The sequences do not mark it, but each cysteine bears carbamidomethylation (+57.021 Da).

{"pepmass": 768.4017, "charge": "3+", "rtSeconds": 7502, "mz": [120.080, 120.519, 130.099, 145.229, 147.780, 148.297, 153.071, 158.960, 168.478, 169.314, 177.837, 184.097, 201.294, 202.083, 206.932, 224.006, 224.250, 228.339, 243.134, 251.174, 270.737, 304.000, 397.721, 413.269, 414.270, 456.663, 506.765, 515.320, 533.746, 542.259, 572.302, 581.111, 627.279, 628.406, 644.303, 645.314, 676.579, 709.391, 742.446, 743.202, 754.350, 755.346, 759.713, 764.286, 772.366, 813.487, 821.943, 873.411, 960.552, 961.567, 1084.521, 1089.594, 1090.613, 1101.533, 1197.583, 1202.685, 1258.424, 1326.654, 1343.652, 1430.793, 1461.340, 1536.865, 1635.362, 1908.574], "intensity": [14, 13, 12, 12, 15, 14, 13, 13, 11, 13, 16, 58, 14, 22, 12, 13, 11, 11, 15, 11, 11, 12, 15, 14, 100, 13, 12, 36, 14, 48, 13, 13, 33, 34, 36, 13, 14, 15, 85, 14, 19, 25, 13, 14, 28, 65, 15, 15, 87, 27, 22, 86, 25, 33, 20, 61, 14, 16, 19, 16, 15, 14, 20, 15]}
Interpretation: SNTNNLQTK[+100.0160]LEFANLTPGLK [fairly high, 90%]
Modifications: succinylation on K9
Theoretical neutral mass: 2302.1805 Da
Mass error: +1.2 ppm
Explained intensity: 59%
Cleavages seen: 12 of 19
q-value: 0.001
Protein: Non-selective voltage-gated ion channel 1 (POR1, P04840)
Ion assignments: 120.080 [immonium F], 202.083 [b2], 243.134 [int(LE)], 414.270 [y4], 515.320 [y5], 542.259 [b9-18^2], 627.279 [b6-17], 628.406 [y6], 644.303 [b6], 742.446 [y7], 754.350 [b7-18], 755.346 [b7-17], 772.366 [b7], 813.487 [y8], 821.943 [y14-17^2], 873.411 [b8], 960.552 [y9], 1089.594 [y10], 1101.533 [b9], 1197.583 [b10-17], 1202.685 [y11], 1343.652 [b11], 1430.793 [y12]

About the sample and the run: In terms of species, the sample is from Saccharomyces cerevisiae. Conditions of this sample: material: mitochondria (mitoplasts); genotype: wild type; extract: anti-succinyllysine enrichment. Enzymatic digestion was performed using trypsin. Spectra were acquired by HCD fragmentation; the instrument was LTQ Orbitrap Elite.